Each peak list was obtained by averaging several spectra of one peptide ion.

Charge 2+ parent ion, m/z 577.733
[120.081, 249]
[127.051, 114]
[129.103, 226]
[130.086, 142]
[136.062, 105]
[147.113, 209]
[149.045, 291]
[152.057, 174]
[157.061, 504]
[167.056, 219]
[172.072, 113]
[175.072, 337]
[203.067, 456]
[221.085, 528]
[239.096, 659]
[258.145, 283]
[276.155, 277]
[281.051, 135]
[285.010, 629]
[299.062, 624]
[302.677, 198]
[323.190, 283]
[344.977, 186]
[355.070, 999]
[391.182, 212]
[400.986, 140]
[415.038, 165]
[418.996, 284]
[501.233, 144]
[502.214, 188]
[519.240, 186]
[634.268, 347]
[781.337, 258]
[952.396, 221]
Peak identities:
y1	147.113
y2	276.155
y3	391.182
y4	519.240
y5	634.268
y6	781.337
y8	952.396
b2	203.067
y1-H2O	129.103
y1-NH3	130.086
y2-H2O	258.145
y4-H2O	501.233
y4-NH3	502.214
a2	175.072
imm. F	120.081
Best candidate: SDGNFDQDEK
Match confidence: 99%
Other possibilities: -
Modifications: none
Calculated mass: 1153.4524 Da
Cleavages seen: 7 of 9

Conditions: The sample was prepared from Escherichia coli. The spectra were recorded with HCD fragmentation.